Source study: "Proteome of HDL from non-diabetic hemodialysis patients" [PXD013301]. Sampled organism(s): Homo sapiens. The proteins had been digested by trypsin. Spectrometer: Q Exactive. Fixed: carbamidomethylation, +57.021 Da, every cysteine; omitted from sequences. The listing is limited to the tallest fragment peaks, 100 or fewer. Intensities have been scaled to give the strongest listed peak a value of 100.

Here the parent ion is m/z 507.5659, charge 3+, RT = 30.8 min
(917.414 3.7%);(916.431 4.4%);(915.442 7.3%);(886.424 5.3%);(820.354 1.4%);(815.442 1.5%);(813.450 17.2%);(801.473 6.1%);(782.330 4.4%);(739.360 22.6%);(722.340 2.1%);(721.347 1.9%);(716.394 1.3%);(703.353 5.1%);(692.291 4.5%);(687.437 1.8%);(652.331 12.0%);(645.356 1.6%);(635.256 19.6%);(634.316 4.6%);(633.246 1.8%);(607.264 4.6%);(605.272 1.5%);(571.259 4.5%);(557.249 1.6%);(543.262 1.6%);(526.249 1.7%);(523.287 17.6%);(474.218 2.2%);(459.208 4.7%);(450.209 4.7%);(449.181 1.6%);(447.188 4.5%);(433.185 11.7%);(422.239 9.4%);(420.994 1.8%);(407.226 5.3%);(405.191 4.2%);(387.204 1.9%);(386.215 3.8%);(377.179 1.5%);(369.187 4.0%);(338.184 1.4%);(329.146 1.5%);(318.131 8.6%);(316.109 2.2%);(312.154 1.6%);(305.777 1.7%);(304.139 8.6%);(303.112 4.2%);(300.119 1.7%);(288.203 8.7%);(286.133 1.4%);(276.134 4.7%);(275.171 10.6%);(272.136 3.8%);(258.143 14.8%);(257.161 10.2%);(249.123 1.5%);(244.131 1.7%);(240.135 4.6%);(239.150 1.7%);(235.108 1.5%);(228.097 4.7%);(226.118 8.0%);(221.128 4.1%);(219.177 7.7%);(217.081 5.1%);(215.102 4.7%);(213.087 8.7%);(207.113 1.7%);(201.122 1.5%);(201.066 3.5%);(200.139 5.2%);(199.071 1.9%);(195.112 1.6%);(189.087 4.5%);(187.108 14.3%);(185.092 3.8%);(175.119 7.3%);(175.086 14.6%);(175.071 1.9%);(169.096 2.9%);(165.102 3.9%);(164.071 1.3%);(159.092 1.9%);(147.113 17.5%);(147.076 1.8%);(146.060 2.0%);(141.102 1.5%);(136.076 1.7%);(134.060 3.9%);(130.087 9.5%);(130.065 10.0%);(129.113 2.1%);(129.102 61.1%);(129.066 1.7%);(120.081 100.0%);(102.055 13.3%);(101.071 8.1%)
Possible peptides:
1) M(diox)REWFSETFQK | 0.80
2) other | 0.20
Measured neutral mass: 1519.676 Da
Interpreted peaks:
147.113,y1
275.171,y2
422.239,y3
523.287,y4
652.331,y5
739.360,y6
886.424,y7
449.181,b3
635.256,b4
318.131,b4 2+
782.330,b5
129.102,y1-H2O
130.087,y1-NH3
257.161,y2-H2O
258.143,y2-NH3
634.316,y5-H2O
721.347,y6-H2O
722.340,y6-NH3
303.112,b2-NH3
607.264,a4
189.087,int. SE-CO
199.071,int. SE-H2O
207.113,int. FS-CO
217.081,int. SE
221.128,int. TF-CO
235.108,int. FS
249.123,int. TF
276.134,int. FQ
377.179,int. TFQ
101.071,immonium Q
102.055,immonium E
120.081,immonium F
129.113,immonium R
159.092,immonium W